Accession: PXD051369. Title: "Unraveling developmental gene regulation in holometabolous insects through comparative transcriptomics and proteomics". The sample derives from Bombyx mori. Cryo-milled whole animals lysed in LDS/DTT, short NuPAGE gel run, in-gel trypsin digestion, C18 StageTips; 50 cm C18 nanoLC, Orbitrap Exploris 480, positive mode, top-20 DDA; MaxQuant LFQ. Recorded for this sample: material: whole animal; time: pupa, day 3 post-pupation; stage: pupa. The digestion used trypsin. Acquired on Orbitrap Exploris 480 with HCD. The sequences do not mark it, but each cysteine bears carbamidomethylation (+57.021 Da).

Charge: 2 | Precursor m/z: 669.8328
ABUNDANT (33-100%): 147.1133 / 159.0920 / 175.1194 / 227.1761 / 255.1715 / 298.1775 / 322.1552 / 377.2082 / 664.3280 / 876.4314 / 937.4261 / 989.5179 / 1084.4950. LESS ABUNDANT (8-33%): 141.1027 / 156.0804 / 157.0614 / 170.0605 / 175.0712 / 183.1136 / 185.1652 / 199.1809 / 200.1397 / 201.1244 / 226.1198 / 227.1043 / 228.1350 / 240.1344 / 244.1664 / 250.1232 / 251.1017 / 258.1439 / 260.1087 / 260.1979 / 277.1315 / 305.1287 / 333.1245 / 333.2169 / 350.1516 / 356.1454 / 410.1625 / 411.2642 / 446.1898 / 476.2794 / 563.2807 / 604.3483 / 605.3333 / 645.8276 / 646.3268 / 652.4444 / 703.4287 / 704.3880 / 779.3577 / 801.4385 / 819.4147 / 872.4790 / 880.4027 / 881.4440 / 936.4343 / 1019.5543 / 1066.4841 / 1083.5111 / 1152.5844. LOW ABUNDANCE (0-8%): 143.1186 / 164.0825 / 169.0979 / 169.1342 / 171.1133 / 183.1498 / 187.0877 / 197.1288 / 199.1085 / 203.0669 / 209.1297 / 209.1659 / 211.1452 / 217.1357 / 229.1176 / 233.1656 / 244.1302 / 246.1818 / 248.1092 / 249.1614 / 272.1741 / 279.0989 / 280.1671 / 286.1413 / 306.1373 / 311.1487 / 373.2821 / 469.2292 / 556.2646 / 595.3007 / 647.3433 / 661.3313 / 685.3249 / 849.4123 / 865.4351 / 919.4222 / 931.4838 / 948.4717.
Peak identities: 147.1133 y1 +K, 377.2082 y3 +TE, 476.2794 y4 +V, 704.3880 y6 +VE, 819.4147 y7 +D, 876.4314 y8 +G, 989.5179 y9 +L, 1152.5844 y10 +Y, 350.1516 b2 +WY, 258.1439 y2-H2O, 322.1552 a2, 661.3313 precursor-NH3++, 286.1413 int(LGD), 159.0920 imm(W)
Peptide call: WYLGDVEVTEK (0.99)
Formula: C62H91N13O20; Calculated mass: 1337.6503 Da; Share of listed intensity explained: 25%; Cleavages seen: 8 of 10; Neutral mass: 1337.651 Da; Order not shown by the fragments: V6-E7, T9-E10
Probable co-eluting peptide: SDKDKFQVNLDVQHFAPEEISVK [z=4] - 203.0669 b2, 246.1818 y2, 333.2169 y3, 446.1898 b4, 801.4385 y7, 849.4123 b7, 872.4790 y8